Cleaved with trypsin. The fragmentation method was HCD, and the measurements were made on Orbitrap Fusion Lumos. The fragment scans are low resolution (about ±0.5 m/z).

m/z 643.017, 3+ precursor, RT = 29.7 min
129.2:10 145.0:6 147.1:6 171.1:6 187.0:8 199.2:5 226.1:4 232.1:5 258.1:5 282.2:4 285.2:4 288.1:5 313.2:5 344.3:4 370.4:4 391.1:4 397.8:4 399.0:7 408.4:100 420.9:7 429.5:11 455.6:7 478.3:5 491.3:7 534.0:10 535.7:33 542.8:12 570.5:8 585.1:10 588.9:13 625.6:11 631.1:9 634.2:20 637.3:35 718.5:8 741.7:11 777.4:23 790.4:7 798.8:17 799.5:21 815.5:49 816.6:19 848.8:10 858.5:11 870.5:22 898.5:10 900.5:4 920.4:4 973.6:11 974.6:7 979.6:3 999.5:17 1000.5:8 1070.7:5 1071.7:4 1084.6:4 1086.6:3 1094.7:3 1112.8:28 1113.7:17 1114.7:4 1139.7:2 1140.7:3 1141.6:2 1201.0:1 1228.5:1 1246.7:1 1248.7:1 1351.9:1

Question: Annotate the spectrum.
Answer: y1 (147.1); y6 (718.5); y7 (815.5); y7++ (408.4); y11 (1139.7); y11++ (570.5); y14++ (741.7); y15++ (798.8); y16++ (848.8); y18++ (920.4); b2 (145.0); b3 (232.1); b11 (999.5); b12 (1112.8); y1-H2O (129.2); y2-H2O (285.2); b4-H2O (313.2); b11-H2O++ (491.3); prec-H2O+++ (637.3); y7 isotope (816.6); b11 isotope (1000.5); b12 isotope (1113.7)

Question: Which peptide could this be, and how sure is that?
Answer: SGSVDSRVPGGLPTSNLRK
Confidence in the match: 0.99

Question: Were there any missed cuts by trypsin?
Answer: n = 2; after R7 and R18.